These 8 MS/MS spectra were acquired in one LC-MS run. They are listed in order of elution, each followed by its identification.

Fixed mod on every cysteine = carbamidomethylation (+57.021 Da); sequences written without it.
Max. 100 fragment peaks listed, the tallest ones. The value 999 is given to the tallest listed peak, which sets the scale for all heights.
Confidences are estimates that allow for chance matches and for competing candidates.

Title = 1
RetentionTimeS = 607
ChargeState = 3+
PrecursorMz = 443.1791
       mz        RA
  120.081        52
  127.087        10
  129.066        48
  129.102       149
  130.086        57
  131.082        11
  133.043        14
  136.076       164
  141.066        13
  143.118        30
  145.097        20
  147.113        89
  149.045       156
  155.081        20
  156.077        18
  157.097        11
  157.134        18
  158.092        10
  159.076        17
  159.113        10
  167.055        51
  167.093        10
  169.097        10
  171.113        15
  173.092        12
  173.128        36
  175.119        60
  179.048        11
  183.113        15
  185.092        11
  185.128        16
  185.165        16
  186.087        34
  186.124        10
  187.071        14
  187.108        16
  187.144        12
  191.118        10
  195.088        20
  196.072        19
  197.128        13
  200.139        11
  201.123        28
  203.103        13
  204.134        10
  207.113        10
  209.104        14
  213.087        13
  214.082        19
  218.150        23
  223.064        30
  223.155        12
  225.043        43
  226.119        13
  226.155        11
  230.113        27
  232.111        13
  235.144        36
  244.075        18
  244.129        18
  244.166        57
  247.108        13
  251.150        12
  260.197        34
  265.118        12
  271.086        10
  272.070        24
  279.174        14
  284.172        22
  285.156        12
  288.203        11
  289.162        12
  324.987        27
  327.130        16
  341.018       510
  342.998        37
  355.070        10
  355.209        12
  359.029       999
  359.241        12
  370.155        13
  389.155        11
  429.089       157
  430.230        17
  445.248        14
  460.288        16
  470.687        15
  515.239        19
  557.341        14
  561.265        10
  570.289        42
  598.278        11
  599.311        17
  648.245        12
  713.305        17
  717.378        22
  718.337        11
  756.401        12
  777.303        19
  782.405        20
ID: QCVYDM[Oxidation]CAHK [0.90]
PTMs: oxidation on M6; Order taken from the database: Q1-V3, D5-M6
Marked peaks:
- y1 +K, 147.113
- y2 +H, 284.172
- y3 +A, 355.209
- y4 +C, 515.239
- y6 +DM[Oxidation], 777.303
- y6(2+), 389.155
- y7(2+) +Y, 470.687
- y1-H2O, 129.102
- y1-NH3, 130.086
- y5-CH4SO, 598.278
- y6-CH4SO, 713.305
- b2-H2O, 271.086
- b2-NH3, 272.070
- b3-H2O, 370.155
- b5-H2O, 648.245
- imm(C(cam)), 133.043
- imm(Y), 136.076

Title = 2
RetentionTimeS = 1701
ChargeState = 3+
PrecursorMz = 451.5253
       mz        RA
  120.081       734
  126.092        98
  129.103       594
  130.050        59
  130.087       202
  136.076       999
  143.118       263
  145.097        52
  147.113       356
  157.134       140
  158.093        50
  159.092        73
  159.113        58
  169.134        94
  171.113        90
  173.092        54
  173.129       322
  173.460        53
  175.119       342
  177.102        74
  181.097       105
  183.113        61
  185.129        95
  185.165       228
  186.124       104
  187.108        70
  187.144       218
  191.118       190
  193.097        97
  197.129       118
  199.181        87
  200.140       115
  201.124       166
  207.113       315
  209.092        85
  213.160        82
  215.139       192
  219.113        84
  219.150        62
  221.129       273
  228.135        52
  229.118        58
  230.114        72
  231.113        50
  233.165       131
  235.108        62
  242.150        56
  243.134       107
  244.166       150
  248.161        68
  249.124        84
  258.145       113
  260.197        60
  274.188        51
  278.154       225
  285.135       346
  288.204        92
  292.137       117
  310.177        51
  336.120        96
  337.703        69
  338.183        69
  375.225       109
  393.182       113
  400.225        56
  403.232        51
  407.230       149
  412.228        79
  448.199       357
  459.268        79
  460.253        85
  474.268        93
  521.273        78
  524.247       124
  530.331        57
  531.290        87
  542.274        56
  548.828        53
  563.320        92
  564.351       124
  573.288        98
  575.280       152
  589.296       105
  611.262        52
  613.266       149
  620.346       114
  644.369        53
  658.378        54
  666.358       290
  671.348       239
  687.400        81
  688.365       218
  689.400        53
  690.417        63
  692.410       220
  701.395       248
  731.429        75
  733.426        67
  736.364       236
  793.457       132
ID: FHYYEGYDMK [0.99]
PTMs: none; Order taken from the database: F1-H2, G6-Y7
Marked peaks:
- y1 +K, 147.113
- y2 +M, 278.154
- y3 +D, 393.182
- y5 +GY, 613.266
- b2 +FH, 285.135
- b3 +Y, 448.199
- b4 +Y, 611.262
- y1-H2O, 129.103
- y1-NH3, 130.087
- internal GYD, 336.120
- imm(F), 120.081
- imm(Y), 136.076

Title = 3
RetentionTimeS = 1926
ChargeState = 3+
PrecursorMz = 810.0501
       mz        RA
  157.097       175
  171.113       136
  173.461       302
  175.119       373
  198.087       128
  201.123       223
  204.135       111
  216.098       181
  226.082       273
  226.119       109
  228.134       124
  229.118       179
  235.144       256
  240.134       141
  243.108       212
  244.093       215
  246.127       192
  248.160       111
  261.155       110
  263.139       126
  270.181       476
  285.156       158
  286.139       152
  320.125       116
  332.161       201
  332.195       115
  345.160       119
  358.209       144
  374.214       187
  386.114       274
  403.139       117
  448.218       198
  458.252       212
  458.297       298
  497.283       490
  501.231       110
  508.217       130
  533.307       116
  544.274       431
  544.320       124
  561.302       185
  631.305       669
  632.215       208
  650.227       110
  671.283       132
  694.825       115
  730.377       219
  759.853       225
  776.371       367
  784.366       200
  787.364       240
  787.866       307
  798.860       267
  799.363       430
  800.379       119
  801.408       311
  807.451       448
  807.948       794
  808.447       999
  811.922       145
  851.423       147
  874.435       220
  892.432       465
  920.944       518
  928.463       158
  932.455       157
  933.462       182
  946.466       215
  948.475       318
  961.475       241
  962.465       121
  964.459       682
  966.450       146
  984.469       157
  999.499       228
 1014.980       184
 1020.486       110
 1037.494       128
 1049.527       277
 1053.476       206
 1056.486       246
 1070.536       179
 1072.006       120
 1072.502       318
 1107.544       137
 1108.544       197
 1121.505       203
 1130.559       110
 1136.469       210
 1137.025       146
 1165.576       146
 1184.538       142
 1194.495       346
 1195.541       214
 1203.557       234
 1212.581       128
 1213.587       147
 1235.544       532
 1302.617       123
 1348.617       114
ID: GVENTSGPLGQGHTM[Oxidation]AVGCAIAER [0.90]
PTMs: oxidation on M15; Order taken from the database: G1-V2, P8-L9, G10-Q11, G12-V17, G18-E23
Marked peaks:
- y1 +R, 175.119
- y7, 776.371
- y13(2+), 694.825
- y15(2+) +GQ, 787.364
- y17(2+) +PL, 892.432
- y18(2+) +G, 920.944
- y19(2+) +S, 964.459
- y20(2+) +T, 1014.980
- y21(2+) +N, 1072.006
- b2 +GV, 157.097
- b3 +E, 286.139
- b5 +NT, 501.231
- y9-H2O, 928.463
- y11-CH4SO, 1130.559
- y19-CH4SO(2+), 932.455
- y15(2+) iso1, 787.866

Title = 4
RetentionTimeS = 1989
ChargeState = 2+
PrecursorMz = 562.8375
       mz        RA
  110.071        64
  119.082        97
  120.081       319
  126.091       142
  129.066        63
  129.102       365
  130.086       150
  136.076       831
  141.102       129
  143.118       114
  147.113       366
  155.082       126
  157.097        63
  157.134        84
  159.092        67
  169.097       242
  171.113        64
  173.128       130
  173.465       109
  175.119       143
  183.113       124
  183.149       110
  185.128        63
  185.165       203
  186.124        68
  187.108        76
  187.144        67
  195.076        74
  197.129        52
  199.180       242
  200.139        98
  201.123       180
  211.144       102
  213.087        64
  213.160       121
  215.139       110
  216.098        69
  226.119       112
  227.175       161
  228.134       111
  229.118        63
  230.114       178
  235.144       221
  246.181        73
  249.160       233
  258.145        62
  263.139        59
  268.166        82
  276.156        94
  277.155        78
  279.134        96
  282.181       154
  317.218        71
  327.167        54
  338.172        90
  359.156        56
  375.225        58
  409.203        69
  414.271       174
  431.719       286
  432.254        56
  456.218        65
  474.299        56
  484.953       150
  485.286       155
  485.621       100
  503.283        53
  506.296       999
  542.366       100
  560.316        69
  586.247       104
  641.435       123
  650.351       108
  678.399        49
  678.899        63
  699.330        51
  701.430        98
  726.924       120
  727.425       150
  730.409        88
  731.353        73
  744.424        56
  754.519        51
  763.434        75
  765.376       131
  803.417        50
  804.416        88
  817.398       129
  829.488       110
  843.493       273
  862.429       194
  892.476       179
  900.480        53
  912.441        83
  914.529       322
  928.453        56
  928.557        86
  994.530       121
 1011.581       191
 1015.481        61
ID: IPAIQQVVEK [0.99]
PTMs: none; Order taken from the database: Q5-V7
Marked peaks:
- y1 +K, 147.113
- y2 +E, 276.156
- y3 +V, 375.225
- y6 +QQV, 730.409
- y7 +I, 843.493
- y8 +A, 914.529
- y9 +P, 1011.581
- y9(2+), 506.296
- b2 +IP, 211.144
- b3 +A, 282.181
- y1-H2O, 129.102
- y1-NH3, 130.086
- y2-H2O, 258.145
- a2, 183.149

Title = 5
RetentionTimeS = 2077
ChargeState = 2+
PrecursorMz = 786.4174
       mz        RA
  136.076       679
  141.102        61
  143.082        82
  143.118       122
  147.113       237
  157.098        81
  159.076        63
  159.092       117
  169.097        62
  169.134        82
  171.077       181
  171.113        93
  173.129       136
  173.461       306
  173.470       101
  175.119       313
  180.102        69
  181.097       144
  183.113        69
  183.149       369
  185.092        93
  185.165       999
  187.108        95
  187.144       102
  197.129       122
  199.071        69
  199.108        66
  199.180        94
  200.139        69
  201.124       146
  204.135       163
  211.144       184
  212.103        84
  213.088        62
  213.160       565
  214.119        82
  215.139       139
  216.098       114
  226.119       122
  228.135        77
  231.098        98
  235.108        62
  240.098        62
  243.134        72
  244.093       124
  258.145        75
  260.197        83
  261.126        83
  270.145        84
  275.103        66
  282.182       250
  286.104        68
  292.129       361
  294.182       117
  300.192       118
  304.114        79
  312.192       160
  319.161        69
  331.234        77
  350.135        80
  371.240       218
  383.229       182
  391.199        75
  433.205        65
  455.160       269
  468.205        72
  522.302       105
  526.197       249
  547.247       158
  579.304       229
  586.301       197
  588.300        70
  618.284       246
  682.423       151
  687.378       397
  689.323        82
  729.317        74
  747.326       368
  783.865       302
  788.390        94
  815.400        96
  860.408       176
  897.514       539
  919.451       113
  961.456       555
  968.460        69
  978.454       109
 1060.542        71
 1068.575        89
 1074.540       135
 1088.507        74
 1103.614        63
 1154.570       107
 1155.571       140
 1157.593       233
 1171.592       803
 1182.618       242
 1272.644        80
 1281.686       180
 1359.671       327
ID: IVSTPITIEANNDGK [0.99]
PTMs: none; Order taken from the database: I1-V2
Marked peaks:
- y1 +K, 147.113
- y2 +G, 204.135
- y3 +D, 319.161
- y4 +N, 433.205
- y5 +N, 547.247
- y6 +A, 618.284
- y7 +E, 747.326
- y8 +I, 860.408
- y9 +T, 961.456
- y10 +I, 1074.540
- y11 +P, 1171.592
- y11(2+), 586.301
- y12 +T, 1272.644
- y13 +S, 1359.671
- b2 +IV, 213.160
- b3 +S, 300.192
- y2-NH3, 187.108
- y7-H2O, 729.317
- y11-NH3, 1154.570
- b3-H2O, 282.182
- b4-H2O, 383.229
- a2, 185.165
- internal TPI-H2O, 294.182
- internal TPI, 312.192
- y11-NH3 iso1, 1155.571

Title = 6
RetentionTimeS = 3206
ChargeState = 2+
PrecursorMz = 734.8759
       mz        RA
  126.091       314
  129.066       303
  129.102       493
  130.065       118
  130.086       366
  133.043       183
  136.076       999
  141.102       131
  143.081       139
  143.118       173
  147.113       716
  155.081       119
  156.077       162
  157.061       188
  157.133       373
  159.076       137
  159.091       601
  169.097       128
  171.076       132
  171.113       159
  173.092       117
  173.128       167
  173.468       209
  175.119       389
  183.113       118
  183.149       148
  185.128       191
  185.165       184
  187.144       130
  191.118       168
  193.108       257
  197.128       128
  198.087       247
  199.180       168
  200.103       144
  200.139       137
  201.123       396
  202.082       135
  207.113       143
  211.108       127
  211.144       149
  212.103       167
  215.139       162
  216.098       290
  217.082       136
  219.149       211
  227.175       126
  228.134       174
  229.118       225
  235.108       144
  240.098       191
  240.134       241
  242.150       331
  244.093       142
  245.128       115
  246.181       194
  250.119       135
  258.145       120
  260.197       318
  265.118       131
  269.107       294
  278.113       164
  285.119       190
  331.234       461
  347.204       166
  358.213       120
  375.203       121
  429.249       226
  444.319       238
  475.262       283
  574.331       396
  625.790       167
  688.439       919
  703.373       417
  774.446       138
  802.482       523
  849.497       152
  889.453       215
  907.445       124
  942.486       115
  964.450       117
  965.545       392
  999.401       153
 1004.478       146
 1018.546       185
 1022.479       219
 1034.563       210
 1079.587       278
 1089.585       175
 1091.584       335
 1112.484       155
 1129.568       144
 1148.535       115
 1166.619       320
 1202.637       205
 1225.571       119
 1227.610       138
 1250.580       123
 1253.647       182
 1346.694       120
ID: GASSSNYNPFLALK [0.99]
PTMs: none; Order taken from the database: G1-A2, P9-F10
Marked peaks:
- y1 +K, 147.113
- y2 +L, 260.197
- y3 +A, 331.234
- y4 +L, 444.319
- y6 +PF, 688.439
- y7 +N, 802.482
- y8 +Y, 965.545
- y9 +N, 1079.587
- y10 +S, 1166.619
- y11 +S, 1253.647
- b2 +GA, 129.066
- b3 +S, 216.098
- y1-H2O, 129.102
- y1-NH3, 130.086
- b3-H2O, 198.087
- b4-H2O, 285.119
- internal PFL, 358.213
- internal PFLA, 429.249
- imm(Y), 136.076

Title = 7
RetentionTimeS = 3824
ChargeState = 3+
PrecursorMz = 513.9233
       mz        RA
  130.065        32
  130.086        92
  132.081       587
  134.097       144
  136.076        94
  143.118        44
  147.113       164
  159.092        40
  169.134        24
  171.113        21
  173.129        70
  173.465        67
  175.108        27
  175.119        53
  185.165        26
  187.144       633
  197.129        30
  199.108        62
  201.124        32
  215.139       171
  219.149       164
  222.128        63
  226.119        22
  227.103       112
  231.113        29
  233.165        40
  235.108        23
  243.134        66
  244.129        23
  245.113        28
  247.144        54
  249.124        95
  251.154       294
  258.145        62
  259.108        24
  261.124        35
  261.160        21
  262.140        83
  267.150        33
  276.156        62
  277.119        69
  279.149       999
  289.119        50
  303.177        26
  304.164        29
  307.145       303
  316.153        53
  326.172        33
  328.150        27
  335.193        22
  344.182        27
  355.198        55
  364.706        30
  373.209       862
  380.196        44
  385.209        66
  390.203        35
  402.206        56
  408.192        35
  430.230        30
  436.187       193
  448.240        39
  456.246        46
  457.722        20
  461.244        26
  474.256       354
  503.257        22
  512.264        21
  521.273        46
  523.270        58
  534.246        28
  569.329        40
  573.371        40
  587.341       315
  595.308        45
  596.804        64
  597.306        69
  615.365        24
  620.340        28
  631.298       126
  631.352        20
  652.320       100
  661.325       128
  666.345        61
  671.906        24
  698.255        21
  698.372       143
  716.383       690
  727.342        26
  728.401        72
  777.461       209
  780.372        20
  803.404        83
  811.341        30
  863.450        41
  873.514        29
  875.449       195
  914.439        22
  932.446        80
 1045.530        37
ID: FAELLGECVWSTK [0.90]
PTMs: only the fixed ones; Order taken from the database: F1-A2, L5-G6, S11-T12
Marked peaks:
- y1 +K, 147.113
- y3 +ST, 335.193
- y4 +W, 521.273
- y5 +V, 620.340
- y6 +C, 780.372
- y10(2+), 596.804
- y11(2+) +E, 661.325
- b4, 461.244
- b6 +LG, 631.352
- y1-NH3, 130.086
- y3-H2O(2+), 159.092
- y4-H2O, 503.257
- y11-H2O(2+), 652.320
- y10(2+) iso1, 597.306

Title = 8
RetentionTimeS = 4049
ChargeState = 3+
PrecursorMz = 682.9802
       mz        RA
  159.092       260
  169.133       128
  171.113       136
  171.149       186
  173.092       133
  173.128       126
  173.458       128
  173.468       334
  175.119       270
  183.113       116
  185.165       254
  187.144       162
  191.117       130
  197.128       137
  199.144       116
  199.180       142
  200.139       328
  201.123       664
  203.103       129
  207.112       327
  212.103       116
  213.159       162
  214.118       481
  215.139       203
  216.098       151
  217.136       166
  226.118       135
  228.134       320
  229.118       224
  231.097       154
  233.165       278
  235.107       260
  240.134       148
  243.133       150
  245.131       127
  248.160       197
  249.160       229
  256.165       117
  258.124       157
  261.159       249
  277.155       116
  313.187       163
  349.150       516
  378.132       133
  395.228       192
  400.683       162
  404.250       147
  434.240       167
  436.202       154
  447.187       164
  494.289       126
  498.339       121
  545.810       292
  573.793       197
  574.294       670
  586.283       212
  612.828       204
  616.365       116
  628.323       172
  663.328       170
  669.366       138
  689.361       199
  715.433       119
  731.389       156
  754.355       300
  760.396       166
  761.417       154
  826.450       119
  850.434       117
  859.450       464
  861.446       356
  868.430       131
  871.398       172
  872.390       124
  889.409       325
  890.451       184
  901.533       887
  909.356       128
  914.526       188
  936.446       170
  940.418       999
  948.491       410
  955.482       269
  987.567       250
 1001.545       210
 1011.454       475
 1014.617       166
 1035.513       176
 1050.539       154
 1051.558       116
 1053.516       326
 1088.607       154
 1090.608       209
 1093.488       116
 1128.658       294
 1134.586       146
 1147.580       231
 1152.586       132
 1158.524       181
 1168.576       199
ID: TEQNLMTAFAGECQAFTK [0.90]
PTMs: only the fixed ones; Order taken from the database: T1-E2, Q3-L5, M6-A8, G11-E12, C13-A15, T17-K18
Marked peaks:
- y2 +TK, 248.160
- y3 +F, 395.228
- y6 +CQA, 754.355
- y8 +GE, 940.418
- y9 +A, 1011.454
- y10 +F, 1158.524
- b2 +TE, 231.097
- b5 +QNL, 586.283
- b8 +MTA, 889.409
- b8-H2O, 871.398
- a2, 203.103
Probable second peptide in the scan: YANIGDIIVASVK (2+, m/z 681.88): b2 235.107, b3 349.150, y4 404.250, y9 901.533, y10 1014.617, y11 1128.658

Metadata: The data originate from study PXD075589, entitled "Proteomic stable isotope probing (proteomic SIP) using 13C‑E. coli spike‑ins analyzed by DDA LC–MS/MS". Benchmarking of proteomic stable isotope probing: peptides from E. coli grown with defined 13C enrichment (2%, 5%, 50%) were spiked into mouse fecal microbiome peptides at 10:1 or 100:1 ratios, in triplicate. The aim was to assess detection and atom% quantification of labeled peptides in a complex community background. Sample conditions: organism: mouse gut microbiome with Escherichia coli spike-in; material: feces peptides spiked with E. coli peptides; treatment: 13C-labeled E. coli peptide spike-in; dose: 2 atom% 13C. Proteolysis was carried out with trypsin. Fragmentation: HCD; instrument: Orbitrap Fusion.